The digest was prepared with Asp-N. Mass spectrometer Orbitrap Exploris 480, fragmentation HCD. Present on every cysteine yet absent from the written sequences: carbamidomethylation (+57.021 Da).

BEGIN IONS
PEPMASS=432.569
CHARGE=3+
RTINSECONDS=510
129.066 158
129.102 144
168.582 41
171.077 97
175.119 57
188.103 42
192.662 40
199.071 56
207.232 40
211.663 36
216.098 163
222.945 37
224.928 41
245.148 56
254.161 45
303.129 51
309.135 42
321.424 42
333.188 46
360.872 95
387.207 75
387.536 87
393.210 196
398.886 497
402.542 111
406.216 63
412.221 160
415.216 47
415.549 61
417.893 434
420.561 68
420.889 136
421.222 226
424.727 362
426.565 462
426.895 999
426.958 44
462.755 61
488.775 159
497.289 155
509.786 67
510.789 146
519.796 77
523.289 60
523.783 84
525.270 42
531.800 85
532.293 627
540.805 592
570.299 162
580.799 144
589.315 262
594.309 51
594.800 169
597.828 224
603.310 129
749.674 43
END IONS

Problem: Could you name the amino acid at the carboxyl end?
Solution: Arginine, R.

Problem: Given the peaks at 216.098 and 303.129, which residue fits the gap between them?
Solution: gap=87.031; residue=serine (S); residue mass=87.032

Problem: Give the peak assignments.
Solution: 175.119 y1 +R, 333.188 y3 +GT, 245.148 y4++ +R, 497.289 y8++, 540.805 y9++ +S, 360.872 y9+++, 597.828 y10++ +N, 398.886 y10+++, 216.098 b2 +TN, 303.129 b3 +S, 424.727 y7-NH3++, 488.775 y8-NH3++, 531.800 y9-H2O++, 532.293 y9-NH3++, 589.315 y10-NH3++, 199.071 b2-NH3, 188.103 a2, 426.565 parent-H2O+++, 426.895 parent-NH3+++

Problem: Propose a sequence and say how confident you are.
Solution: TNSKGYRRGTR, 99%